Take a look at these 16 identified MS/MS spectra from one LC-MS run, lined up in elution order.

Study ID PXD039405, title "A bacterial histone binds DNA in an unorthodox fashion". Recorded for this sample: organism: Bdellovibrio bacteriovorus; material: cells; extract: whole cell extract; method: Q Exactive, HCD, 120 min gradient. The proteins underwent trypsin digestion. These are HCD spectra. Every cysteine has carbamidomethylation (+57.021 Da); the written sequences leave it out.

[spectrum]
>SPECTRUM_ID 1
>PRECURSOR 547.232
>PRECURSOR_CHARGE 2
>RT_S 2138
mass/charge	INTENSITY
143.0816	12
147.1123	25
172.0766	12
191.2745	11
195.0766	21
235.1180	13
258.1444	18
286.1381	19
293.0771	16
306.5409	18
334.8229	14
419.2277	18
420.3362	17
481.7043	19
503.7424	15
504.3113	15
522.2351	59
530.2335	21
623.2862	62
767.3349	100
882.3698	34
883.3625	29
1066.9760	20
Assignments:
522.2351 y4
623.2862 y5
767.3349 y7
882.3698 y8
481.7043 y9-NH3(2+)
195.0766 b2-NH3
ID: NPDGSTSMER (prob. 90%)
Residues the ladder does not order: N1-P2, G4-S5, S7-R10

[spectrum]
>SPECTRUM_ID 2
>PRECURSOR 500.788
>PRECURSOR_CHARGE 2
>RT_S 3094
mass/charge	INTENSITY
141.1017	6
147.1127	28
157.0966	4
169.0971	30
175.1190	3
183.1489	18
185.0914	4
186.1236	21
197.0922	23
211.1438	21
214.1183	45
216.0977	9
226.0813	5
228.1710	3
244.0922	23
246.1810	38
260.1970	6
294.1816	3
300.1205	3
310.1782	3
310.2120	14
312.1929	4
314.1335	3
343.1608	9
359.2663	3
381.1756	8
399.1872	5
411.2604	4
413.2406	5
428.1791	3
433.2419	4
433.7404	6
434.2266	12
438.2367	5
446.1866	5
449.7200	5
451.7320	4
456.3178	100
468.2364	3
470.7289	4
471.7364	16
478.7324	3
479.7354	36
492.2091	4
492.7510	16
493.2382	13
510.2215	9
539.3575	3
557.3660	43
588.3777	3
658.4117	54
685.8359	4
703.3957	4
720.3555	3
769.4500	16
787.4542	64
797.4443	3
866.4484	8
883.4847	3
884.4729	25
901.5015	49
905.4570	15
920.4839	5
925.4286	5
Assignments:
147.1127 y1
246.1810 y2
359.2663 y3
456.3178 y4
557.3660 y5
658.4117 y6
787.4542 y7
901.5015 y8
214.1183 b2
343.1608 b3
228.1710 y2-H2O
539.3575 y5-H2O
769.4500 y7-H2O
883.4847 y8-H2O
884.4729 y8-NH3
197.0922 b2-NH3
186.1236 a2
183.1489 int. PI-CO
211.1438 int. PI
216.0977 int. NE-CO
226.0813 int. NE-H2O
244.0922 int. NE
294.1816 int. TPI-H2O
310.2120 int. PIV
312.1929 int. TPI
411.2604 int. TPIV
413.2406 int. TTPI
446.1866 int. NETT
ID: VNETTPIVK (prob. 99%)
Residues the ladder does not order: none

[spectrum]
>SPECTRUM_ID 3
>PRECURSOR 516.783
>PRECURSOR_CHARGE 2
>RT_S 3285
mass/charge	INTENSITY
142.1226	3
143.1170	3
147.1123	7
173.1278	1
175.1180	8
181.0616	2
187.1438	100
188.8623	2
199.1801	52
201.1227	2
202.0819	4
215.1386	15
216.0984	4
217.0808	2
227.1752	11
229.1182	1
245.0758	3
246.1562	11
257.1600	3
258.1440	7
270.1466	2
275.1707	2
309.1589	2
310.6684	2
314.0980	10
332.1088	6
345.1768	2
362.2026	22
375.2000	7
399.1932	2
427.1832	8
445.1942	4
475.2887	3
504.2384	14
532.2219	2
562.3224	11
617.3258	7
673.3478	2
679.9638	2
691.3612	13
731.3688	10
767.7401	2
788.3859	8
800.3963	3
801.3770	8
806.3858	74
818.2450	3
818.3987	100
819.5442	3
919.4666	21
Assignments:
147.1123 y1
275.1707 y2
362.2026 y3
475.2887 y4
562.3224 y5
691.3612 y6
806.3858 y7
919.4666 y8
227.1752 b2
257.1600 y2-H2O
258.1440 y2-NH3
345.1768 y3-NH3
673.3478 y6-H2O
199.1801 a2
314.0980 int. DES-H2O
332.1088 int. DES
445.1942 int. IDES
ID: IIDESISQK (prob. 99%)
Residues the ladder does not order: none
Further peaks fit a co-eluting peptide: TISNLEEAR, charge 2, m/z 516.77; its peaks: y1 175.1180, b2 215.1386, y2 246.1562, y3 375.2000, y4 504.2384, y5 617.3258, y6 731.3688, y7 818.3987

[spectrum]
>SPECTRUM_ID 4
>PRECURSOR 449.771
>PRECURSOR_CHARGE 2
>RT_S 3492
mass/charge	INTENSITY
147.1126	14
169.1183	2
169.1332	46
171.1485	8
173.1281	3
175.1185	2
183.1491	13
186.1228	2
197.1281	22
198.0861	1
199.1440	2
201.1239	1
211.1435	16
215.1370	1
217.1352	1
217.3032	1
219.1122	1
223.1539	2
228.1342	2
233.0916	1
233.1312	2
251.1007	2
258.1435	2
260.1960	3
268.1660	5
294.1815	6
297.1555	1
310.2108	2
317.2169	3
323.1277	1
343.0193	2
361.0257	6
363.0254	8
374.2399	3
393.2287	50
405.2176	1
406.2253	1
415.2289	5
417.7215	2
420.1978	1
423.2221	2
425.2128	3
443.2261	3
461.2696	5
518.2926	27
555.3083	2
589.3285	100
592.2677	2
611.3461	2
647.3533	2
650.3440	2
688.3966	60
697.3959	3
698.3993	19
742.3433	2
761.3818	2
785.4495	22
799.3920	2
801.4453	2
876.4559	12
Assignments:
147.1126 y1
260.1960 y2
317.2169 y3
374.2399 y4
461.2696 y5
518.2926 y6
589.3285 y7
688.3966 y8
785.4495 y9
393.2287 y9(2+)
211.1435 b2
310.2108 b3
183.1491 a2
169.1332 int. PV-CO
197.1281 int. PV
228.1342 int. VAG
268.1660 int. PVA
ID: LPVAGSGGLK (prob. 99%)
Residues the ladder does not order: none

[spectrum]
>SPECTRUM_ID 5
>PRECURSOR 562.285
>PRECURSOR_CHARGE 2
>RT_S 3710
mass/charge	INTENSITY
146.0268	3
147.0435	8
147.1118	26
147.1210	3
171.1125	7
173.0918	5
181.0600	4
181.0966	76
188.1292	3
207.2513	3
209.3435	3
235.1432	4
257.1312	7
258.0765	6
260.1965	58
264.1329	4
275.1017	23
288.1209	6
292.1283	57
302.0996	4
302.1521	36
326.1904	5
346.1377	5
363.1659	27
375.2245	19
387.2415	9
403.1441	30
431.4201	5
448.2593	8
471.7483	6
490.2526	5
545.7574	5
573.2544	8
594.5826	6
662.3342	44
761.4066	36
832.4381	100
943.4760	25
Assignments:
147.1118 y1
260.1965 y2
375.2245 y3
490.2526 y4
662.3342 y6
761.4066 y7
832.4381 y8
292.1283 b2
363.1659 b3
943.4760 y9-NH3
471.7483 y9-H2O(2+)
275.1017 b2-NH3
346.1377 b3-NH3
264.1329 a2
171.1125 int. AV
173.0918 int. TA
288.1209 int. TAD
302.0996 int. ADD
403.1441 int. TADD
ID: YQAVTADDIK (prob. 99%)
Residues the ladder does not order: Y1-Q2, T5-A6

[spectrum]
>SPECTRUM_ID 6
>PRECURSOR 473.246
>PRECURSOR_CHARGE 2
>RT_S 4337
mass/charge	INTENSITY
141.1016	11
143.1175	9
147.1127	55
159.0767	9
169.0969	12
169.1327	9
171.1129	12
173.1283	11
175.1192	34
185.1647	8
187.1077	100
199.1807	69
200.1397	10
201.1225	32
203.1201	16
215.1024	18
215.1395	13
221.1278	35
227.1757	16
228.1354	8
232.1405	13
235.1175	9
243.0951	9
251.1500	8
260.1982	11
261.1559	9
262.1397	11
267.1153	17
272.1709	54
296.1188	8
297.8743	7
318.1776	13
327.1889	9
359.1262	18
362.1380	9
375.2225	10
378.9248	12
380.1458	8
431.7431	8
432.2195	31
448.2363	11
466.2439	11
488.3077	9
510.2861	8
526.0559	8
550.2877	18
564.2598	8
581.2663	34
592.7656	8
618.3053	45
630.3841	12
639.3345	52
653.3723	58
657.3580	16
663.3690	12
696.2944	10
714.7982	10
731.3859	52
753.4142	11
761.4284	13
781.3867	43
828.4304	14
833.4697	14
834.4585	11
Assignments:
147.1127 y1
261.1559 y2
318.1776 y3
432.2195 y4
618.3053 y5
731.3859 y6
215.1024 b2
187.1077 a2
ID: DVIWNGNK (prob. 99%)
Residues the ladder does not order: D1-V2

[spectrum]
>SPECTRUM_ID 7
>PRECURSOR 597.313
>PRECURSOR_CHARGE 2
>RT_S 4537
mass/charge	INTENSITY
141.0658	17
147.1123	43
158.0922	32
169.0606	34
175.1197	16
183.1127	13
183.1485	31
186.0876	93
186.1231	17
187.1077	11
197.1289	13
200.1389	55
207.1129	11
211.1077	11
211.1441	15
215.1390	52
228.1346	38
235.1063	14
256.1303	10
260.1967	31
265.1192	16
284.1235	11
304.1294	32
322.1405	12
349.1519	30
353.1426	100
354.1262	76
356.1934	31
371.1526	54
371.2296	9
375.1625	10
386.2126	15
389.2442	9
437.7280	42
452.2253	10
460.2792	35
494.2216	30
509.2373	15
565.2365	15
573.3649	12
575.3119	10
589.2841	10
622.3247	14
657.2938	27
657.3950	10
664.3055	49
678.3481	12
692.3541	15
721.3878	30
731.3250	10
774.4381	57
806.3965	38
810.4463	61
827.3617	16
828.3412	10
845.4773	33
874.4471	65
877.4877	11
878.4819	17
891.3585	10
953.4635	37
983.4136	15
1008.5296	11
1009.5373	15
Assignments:
147.1123 y1
260.1967 y2
389.2442 y3
460.2792 y4
573.3649 y5
774.4381 y7
845.4773 y8
1008.5296 y9
186.0876 b2
349.1519 b3
371.2296 y3-H2O
169.0606 b2-NH3
158.0922 a2
ID: ANYANSIAEIK (prob. 99%)
Residues the ladder does not order: A1-N2, N5-S6

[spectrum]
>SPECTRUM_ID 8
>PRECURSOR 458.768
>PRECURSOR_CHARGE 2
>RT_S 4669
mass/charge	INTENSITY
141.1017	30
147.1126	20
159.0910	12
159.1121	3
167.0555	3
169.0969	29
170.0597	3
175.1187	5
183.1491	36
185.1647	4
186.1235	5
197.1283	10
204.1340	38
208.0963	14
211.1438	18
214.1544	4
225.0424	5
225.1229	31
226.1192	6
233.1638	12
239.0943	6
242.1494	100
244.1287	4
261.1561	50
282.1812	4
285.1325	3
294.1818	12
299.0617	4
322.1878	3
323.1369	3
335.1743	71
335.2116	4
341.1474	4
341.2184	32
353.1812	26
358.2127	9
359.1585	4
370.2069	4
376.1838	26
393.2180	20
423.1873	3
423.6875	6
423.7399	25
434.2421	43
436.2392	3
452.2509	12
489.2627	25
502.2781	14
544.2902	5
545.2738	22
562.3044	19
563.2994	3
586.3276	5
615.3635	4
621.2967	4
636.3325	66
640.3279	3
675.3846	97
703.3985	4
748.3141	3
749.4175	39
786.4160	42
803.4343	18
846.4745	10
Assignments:
147.1126 y1
204.1340 y2
335.1743 y3
434.2421 y4
562.3044 y5
675.3846 y6
242.1494 b2
186.1235 y2-H2O
545.2738 y5-NH3
786.4160 y7-NH3
225.1229 b2-NH3
214.1544 a2
341.2184 int. LQV
370.2069 int. QLQ
ID: LQLQVMGK (prob. 99%)
Residues the ladder does not order: L1-Q2
Further peaks fit a co-eluting peptide: APIFLDNK, charge 2, m/z 459.26; its peaks: b2 169.0969, y2 261.1561, b3 282.1812, y3 376.1838, y4 489.2627, y5 636.3325, y6 749.4175, y7 846.4745

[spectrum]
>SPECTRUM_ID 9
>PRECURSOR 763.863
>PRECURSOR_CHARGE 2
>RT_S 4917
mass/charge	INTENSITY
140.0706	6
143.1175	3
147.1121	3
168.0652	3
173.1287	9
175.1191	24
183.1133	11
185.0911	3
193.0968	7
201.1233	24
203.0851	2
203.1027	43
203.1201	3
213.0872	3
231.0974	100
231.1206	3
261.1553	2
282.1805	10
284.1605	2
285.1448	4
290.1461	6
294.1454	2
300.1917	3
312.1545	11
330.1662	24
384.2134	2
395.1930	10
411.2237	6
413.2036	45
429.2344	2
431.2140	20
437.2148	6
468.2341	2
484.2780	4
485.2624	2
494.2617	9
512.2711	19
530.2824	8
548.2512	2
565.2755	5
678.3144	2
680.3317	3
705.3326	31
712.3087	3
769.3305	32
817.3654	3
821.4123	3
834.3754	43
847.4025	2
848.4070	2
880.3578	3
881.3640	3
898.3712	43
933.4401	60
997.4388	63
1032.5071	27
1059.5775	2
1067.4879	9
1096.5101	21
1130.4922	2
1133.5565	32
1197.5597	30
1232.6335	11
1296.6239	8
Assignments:
175.1191 y1
290.1461 y2
437.2148 y3
565.2755 y4
712.3087 y5
769.3305 y6
898.3712 y7
997.4388 y8
1096.5101 y9
1197.5597 y10
1296.6239 y11
231.0974 b2
330.1662 b3
431.2140 b4
530.2824 b5
548.2512 y4-NH3
705.3326 y6-CH4SO
834.3754 y7-CH4SO
880.3578 y7-H2O
933.4401 y8-CH4SO
1032.5071 y9-CH4SO
1133.5565 y10-CH4SO
1232.6335 y11-CH4SO
213.0872 b2-H2O
312.1545 b3-H2O
413.2036 b4-H2O
512.2711 b5-H2O
203.1027 a2
173.1287 int. VT-CO
183.1133 int. VT-H2O
201.1233 int. VT
282.1805 int. VTV-H2O
300.1917 int. VTV
429.2344 int. EVTV
881.3640 y7-H2O isotope
ID: TEVTVVEGM(+15.99)QFDR (prob. 99%)
Residues the ladder does not order: T1-E2

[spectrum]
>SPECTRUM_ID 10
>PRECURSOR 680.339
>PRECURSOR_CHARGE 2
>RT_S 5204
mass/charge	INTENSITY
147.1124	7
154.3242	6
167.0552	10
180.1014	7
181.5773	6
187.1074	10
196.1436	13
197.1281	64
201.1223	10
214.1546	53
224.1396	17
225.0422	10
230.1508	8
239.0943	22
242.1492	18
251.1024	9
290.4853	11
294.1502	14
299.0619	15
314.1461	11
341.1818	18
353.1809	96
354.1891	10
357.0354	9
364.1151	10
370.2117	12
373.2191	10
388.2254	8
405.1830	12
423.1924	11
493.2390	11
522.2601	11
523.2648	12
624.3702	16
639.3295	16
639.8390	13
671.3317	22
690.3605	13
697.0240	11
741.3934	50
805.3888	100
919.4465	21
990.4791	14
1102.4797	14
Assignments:
147.1124 y1
294.1502 y2
423.1924 y3
522.2601 y4
805.3888 y6
919.4465 y7
990.4791 y8
242.1492 b2
370.2117 b3
230.1508 y2-CH4SO
405.1830 y3-H2O
741.3934 y6-CH4SO
224.1396 b2-H2O
353.1809 b3-NH3
214.1546 a2
671.3317 prec-H2O(2+)
314.1461 int. QAN
ID: QLQANPWVEM(+15.99)K (prob. 99%)
Residues the ladder does not order: Q1-L2, P6-W7

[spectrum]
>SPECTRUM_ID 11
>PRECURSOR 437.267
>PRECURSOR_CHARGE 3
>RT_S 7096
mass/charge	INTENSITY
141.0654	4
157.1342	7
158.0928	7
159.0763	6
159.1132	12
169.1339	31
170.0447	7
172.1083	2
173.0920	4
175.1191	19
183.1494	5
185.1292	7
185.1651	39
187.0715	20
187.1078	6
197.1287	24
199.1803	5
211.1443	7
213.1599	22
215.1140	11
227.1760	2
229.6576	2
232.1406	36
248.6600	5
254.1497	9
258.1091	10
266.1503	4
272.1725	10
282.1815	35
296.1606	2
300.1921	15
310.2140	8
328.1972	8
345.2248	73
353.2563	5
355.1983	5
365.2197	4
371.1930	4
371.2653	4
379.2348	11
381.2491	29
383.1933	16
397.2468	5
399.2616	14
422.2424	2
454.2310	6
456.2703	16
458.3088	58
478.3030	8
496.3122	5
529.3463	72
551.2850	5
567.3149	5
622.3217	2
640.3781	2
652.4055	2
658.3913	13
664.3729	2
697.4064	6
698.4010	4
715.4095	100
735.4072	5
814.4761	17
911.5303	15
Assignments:
175.1191 y1
232.1406 y2
345.2248 y3
458.3088 y4
229.6576 y4(2+)
529.3463 y5
658.3913 y6
715.4095 y7
814.4761 y8
911.5303 y9
456.2703 y9(2+)
213.1599 b2
300.1921 b3
399.2616 b4
496.3122 b5
652.4055 b7
158.0928 y1-NH3
215.1140 y2-NH3
328.1972 y3-NH3
640.3781 y6-H2O
697.4064 y7-H2O
282.1815 b3-H2O
381.2491 b4-H2O
478.3030 b5-H2O
185.1651 a2
371.2653 a4
157.1342 int. AL-CO
159.0763 int. GE-CO
159.1132 int. VS-CO
169.1339 int. VP-CO
185.1292 int. AL
187.0715 int. GE
187.1078 int. VS
197.1287 int. VP
199.1803 int. LL-CO
227.1760 int. LL
254.1497 int. PVG
258.1091 int. GEA
371.1930 int. GEAL
383.1933 int. PVGE
454.2310 int. PVGEA
567.3149 int. PVGEAL
ID: IVSVPVGEALLGR (prob. 99%)
Residues the ladder does not order: I1-V2

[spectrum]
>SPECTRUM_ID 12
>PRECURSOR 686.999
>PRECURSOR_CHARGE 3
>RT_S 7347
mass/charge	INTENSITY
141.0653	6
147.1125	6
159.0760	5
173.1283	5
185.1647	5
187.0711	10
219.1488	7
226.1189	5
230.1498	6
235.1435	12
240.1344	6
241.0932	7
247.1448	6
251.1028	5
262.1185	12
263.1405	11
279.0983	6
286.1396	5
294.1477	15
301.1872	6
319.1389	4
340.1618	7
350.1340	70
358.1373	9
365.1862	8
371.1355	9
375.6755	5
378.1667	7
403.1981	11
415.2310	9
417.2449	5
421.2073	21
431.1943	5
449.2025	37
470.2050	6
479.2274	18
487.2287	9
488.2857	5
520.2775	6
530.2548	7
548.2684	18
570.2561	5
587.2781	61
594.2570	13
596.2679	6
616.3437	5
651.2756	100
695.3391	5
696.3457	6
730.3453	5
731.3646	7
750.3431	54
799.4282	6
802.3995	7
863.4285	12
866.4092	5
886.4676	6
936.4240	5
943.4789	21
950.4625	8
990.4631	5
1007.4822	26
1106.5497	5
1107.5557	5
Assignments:
147.1125 y1
294.1477 y2
365.1862 y3
479.2274 y4
594.2570 y5
651.2756 y6
750.3431 y7
375.6755 y7(2+)
863.4285 y8
950.4625 y9
1007.4822 y10
1106.5497 y11
187.0711 b2
350.1340 b3
449.2025 b4
548.2684 b5
695.3391 b6
866.4092 b8
230.1498 y2-CH4SO
301.1872 y3-CH4SO
415.2310 y4-CH4SO
587.2781 y6-CH4SO
799.4282 y8-CH4SO
886.4676 y9-CH4SO
943.4789 y10-CH4SO
990.4631 y10-NH3
431.1943 b4-H2O
530.2548 b5-H2O
159.0760 a2
421.2073 a4
520.2775 a5
219.1488 int. VF-CO
235.1435 int. YV-CO
247.1448 int. VF
251.1028 int. DY-CO
262.1185 int. FN
263.1405 int. YV
279.0983 int. DY
319.1389 int. FNG
358.1373 int. GDNA
378.1667 int. DYV
1107.5557 y11 isotope
ID: ADYVVFNGSVGSLVGDNAM(+15.99)K (prob. 99%)
Residues the ladder does not order: A1-D2, N7-G8

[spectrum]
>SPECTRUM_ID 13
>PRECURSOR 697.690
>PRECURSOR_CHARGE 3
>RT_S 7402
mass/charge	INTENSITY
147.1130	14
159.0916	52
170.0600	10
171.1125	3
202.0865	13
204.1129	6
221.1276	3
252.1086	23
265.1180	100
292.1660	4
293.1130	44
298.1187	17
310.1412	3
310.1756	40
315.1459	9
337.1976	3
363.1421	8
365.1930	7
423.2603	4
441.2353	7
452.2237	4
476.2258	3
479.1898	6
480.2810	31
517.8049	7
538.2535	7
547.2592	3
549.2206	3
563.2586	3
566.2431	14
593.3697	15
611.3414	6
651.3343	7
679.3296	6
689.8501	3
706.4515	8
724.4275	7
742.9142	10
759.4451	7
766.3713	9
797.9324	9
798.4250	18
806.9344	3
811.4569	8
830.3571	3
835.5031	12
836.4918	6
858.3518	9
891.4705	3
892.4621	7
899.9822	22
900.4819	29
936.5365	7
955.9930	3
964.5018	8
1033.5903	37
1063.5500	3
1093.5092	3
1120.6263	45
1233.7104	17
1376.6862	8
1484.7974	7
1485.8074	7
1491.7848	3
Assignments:
147.1130 y1
310.1756 y2
423.2603 y3
480.2810 y4
593.3697 y5
706.4515 y6
835.5031 y7
936.5365 y8
1033.5903 y9
1120.6263 y10
1233.7104 y11
1484.7974 y14
742.9142 y14(2+)
806.9344 y15(2+)
899.9822 y16(2+)
964.5018 y17(2+)
293.1130 b2
479.1898 b3
858.3518 b7
292.1660 y2-H2O
797.9324 y15-H2O(2+)
798.4250 y15-NH3(2+)
891.4705 y16-NH3(2+)
955.9930 y17-NH3(2+)
265.1180 a2
830.3571 a7
171.1125 int. LG
252.1086 int. GGH
315.1459 int. WQ
365.1930 int. GGHI
441.2353 int. PTEL
611.3414 int. PTELLG
159.0916 imm W
900.4819 y16(2+) isotope
1485.8074 y14 isotope
ID: YEWQGGHISPTELLGIYK (prob. 99%)
Residues the ladder does not order: G5-H7

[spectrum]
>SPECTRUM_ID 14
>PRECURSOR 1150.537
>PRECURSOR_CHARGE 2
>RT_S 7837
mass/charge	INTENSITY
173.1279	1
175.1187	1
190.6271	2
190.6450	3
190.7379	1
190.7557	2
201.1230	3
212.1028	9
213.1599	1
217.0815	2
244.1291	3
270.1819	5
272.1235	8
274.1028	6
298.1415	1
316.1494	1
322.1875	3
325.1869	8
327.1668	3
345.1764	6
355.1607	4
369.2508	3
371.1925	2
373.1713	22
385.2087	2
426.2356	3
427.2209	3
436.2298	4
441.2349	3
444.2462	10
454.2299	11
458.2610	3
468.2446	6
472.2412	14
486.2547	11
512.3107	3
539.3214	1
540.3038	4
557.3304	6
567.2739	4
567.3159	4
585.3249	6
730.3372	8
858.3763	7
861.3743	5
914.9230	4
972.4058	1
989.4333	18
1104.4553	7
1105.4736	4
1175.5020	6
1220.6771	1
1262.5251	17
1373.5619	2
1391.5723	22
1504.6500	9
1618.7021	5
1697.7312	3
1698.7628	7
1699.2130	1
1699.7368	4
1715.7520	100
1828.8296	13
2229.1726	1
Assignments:
175.1187 y1
322.1875 y2
436.2298 y3
567.2739 y4
730.3372 y5
861.3743 y6
989.4333 y7
1104.4553 y8
1175.5020 y9
1262.5251 y10
1391.5723 y11
1504.6500 y12
1618.7021 y13
1715.7520 y14
858.3763 y14(2+)
1828.8296 y15
914.9230 y15(2+)
201.1230 b2
316.1494 b3
373.1713 b4
472.2412 b5
585.3249 b6
972.4058 y7-NH3
1373.5619 y11-H2O
1697.7312 y14-H2O
298.1415 b3-H2O
355.1607 b4-H2O
454.2299 b5-H2O
567.3159 b6-H2O
173.1279 a2
345.1764 a4
444.2462 a5
557.3304 a6
212.1028 int. PN
213.1599 int. VL
217.0815 int. TD
270.1819 int. GVL
272.1235 int. DGV
274.1028 int. TDG
325.1869 int. LPN
385.2087 int. DGVL
ID: VTDGVLPNIESADQMYMNFR (prob. 99%)
Residues the ladder does not order: V1-T2

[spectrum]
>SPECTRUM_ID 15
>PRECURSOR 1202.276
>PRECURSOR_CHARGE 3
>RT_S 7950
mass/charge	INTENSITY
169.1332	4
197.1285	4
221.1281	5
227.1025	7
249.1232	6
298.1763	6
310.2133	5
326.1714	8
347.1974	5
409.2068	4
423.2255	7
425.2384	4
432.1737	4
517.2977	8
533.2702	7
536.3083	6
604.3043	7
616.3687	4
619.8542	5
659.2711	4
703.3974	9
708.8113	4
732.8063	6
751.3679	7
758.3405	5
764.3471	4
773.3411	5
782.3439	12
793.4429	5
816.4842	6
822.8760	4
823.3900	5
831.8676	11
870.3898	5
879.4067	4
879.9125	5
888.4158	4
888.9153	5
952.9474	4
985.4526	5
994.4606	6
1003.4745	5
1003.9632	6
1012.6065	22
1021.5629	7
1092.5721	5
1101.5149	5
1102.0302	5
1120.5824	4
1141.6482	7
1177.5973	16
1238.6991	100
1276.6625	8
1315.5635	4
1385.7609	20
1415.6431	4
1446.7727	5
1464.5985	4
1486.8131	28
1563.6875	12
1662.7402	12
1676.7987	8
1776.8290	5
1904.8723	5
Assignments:
347.1974 y3
517.2977 y5
616.3687 y6
703.3974 y7
816.4842 y8
1012.6065 y10
1141.6482 y11
1238.6991 y12
619.8542 y12(2+)
1385.7609 y13
1486.8131 y14
1021.5629 y19(2+)
249.1232 b2
1464.5985 b14
732.8063 b14(2+)
1563.6875 b15
782.3439 b15(2+)
1662.7402 b16
831.8676 b16(2+)
888.4158 b17(2+)
1904.8723 b18
952.9474 b18(2+)
1003.4745 b19(2+)
773.3411 b15-H2O(2+)
822.8760 b16-H2O(2+)
879.4067 b17-H2O(2+)
994.4606 b19-H2O(2+)
1101.5149 b21-H2O(2+)
221.1281 a2
169.1332 int. PV-CO
197.1285 int. PV
227.1025 int. PE
310.2133 int. PVI
326.1714 int. EPV
423.2255 int. PEPV
536.3083 int. PEPVI
879.9125 b17-H2O(2+) isotope
888.9153 b17(2+) isotope
ID: FTGTGDTLCESSHAVVLETITFPEPVISVAVEAK (prob. 99%)
Residues the ladder does not order: F1-T2, G3-A14, P25-V26, A30-V31, E32-K34

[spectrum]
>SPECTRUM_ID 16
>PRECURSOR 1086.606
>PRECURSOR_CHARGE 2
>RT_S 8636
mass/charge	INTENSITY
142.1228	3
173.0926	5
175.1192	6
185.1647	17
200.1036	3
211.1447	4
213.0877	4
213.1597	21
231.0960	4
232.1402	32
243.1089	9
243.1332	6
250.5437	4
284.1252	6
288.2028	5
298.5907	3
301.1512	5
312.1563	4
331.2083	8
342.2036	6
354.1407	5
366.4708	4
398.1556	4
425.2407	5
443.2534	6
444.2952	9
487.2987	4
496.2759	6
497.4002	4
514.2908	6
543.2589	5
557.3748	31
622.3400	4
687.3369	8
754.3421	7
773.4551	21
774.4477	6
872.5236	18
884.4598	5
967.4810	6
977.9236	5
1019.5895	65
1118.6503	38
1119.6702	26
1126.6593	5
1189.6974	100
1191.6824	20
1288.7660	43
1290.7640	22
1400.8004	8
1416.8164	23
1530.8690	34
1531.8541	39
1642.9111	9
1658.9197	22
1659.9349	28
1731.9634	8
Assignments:
175.1192 y1
232.1402 y2
331.2083 y3
444.2952 y4
557.3748 y5
773.4551 y7
872.5236 y8
1019.5895 y9
1118.6503 y10
1189.6974 y11
1288.7660 y12
1416.8164 y13
1530.8690 y14
1658.9197 y15
213.1597 b2
342.2036 b3
443.2534 b4
514.2908 b5
884.4598 b8
425.2407 b4-H2O
496.2759 b5-H2O
185.1647 a2
173.0926 int. TA
200.1036 int. AQ
213.0877 int. ET-H2O
231.0960 int. ET
243.1089 int. QN
243.1332 int. IE
301.1512 int. TAQ
1659.9349 y15 isotope
ID: VIETAQNQVAVFVTDLLVGR (prob. 99%)
Residues the ladder does not order: V1-I2, T14-D15